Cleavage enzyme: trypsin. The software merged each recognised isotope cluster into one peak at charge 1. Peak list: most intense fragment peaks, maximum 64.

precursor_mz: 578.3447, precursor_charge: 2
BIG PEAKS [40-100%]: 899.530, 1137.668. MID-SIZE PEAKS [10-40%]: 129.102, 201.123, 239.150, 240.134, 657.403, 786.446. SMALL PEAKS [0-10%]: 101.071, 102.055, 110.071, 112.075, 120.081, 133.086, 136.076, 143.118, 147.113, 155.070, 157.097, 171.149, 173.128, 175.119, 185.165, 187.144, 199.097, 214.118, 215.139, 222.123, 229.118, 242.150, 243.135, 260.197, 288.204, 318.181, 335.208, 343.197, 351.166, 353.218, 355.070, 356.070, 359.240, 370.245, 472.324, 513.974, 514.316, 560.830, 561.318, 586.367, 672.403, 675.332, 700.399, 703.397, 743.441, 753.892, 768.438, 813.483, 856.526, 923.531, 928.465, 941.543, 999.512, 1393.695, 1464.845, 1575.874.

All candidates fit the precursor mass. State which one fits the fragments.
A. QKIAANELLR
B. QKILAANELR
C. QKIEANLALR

The answer is C. Ion types: b and y; matched: 6 for A, 6 for B and 10 for C.

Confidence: secure
Assigned peaks: 899.53 -> y8, 786.45 -> y7, 657.40 -> y6, 240.13 -> b2-NH3, 239.15 -> b2-H2O, 514.32 -> y9^2, 586.37 -> y5, 175.12 -> y1, 353.22 -> b3-NH3, 370.25 -> b3, 215.14 -> internal IE-CO, 101.07 -> a1, 359.24 -> y3, 472.32 -> y4, 243.14 -> internal IE, 768.44 -> y7-H2O, 102.06 -> Imm-E, 288.20 -> y2